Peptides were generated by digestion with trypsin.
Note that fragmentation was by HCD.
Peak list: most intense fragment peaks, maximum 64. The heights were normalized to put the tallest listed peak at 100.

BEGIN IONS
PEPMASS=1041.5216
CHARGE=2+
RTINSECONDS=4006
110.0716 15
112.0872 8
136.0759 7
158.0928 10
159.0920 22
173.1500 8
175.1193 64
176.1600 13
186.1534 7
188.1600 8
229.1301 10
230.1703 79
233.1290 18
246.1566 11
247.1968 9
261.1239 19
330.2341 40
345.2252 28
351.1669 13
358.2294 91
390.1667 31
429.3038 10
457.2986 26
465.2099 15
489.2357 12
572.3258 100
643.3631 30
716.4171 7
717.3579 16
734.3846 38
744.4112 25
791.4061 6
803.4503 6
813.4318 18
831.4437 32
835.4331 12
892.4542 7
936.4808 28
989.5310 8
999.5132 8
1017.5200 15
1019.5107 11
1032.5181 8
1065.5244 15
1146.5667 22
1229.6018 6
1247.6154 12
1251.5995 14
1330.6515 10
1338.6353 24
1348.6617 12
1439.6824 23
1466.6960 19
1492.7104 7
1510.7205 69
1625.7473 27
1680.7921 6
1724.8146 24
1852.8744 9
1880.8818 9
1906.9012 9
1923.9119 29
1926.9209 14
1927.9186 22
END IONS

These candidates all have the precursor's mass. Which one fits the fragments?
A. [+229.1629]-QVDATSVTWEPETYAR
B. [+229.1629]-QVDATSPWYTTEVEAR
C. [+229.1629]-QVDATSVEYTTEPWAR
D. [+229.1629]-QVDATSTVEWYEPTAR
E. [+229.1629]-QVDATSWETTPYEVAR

Option: E; peptide: [+229.1629]-QVDATSWETTPYEVAR. Matches (b and y ions) = 14 for A, 14 for B, 14 for C, 14 for D and 23 for E.

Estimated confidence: 0.99
What each peak is: 112.0872 is R-NH3 immonium, 136.0759 is Y immonium, 158.0928 is y1-NH3, 159.0920 is W immonium, 175.1193 is y1, 229.1301 is y2-NH3, 230.1703 is cleaved tag, 233.1290 is PY-CO internal, 246.1566 is y2, 261.1239 is PY internal, 330.2341 is a1, 345.2252 is y3, 358.2294 is b1, 390.1667 is PYE internal, 429.3038 is a2, 457.2986 is b2, 489.2357 is PYEV internal, 572.3258 is b3, 643.3631 is b4, 716.4171 is a5, 717.3579 is y6-NH3, 734.3846 is y6, 744.4112 is b5, 803.4503 is a6, 813.4318 is b6-H2O, 831.4437 is b6, 835.4331 is y7, 936.4808 is y8, 989.5310 is a7, 999.5132 is b7-H2O, 1017.5200 is b7, 1032.5181 is prec-H2O 2+, 1065.5244 is y9, 1146.5667 is b8, 1229.6018 is b9-H2O, 1247.6154 is b9, 1251.5995 is y10, 1330.6515 is b10-H2O, 1338.6353 is y11, 1348.6617 is b10, 1439.6824 is y12, 1492.7104 is y13-H2O, 1510.7205 is y13, 1625.7473 is y14, 1724.8146 is y15